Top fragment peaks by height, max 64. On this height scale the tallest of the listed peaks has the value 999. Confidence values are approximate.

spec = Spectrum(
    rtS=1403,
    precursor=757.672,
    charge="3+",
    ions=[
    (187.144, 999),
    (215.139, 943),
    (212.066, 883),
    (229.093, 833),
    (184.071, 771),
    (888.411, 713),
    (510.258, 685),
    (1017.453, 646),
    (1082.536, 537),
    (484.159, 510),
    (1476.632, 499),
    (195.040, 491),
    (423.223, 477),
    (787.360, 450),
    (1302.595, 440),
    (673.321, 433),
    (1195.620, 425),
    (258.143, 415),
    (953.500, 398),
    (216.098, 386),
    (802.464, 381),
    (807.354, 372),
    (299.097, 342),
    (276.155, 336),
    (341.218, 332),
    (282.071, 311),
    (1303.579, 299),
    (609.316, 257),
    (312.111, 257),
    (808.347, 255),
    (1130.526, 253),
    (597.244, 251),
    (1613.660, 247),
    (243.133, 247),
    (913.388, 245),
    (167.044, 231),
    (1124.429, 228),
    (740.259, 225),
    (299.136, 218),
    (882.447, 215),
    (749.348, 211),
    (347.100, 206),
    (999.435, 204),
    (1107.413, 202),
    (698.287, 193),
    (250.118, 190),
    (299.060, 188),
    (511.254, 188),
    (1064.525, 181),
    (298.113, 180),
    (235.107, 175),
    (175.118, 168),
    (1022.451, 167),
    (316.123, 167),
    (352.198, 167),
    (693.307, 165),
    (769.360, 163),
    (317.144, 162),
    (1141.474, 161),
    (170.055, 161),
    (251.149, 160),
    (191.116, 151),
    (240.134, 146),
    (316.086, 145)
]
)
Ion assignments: 187.144 [int(TI-CO)]; 212.066 [b2-NH3]; 215.139 [int(TI)]; 216.098 [int(SQ)]; 229.093 [b2]; 235.107 [int(SF)]; 243.133 [int(IE)]; 251.149 [int(IH)]; 258.143 [y2-H2O]; 276.155 [y2]; 298.113 [b3-H2O]; 299.097 [b3-NH3]; 299.136 [int(SQT-H2O)]; 312.111 [int(HC[+71.0371])]; 316.123 [b3]; 317.144 [int(SQT)]; 347.100 [int(C[+71.0371]GD)]; 352.198 [int(TIH)]; 423.223 [y3]; 484.159 [int(HC[+71.0371]GD)]; 510.258 [y4]; 673.321 [y5]; 769.360 [y6-H2O]; 787.360 [y6]; 807.354 [y13++]; 888.411 [y7]; 999.435 [y8-H2O]; 1017.453 [y8]; 1124.429 [b10-NH3]; 1130.526 [y9]; 1141.474 [b10]; 1302.595 [y11]; 1476.632 [y12]; 1613.660 [y13]
Candidate peptides: {"NNSQTIHC[+71.0371]GDIETNYSFEK": 0.90}
Matched intensity: 63%
Bond coverage: 13 of 18
Source protein: Malate:quinone oxidoreductase (PF3D7_0616800, C6KT09)
Protein positions: 117-135
Residues whose order the peaks leave open: Q4-I6, G9-D10, E18-K19

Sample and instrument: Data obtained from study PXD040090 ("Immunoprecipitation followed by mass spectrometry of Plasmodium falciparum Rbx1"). The analysed material came from Plasmodium falciparum 3D7. The peptides result from digestion with trypsin. Recorded with HCD fragmentation (instrument: Q Exactive HF).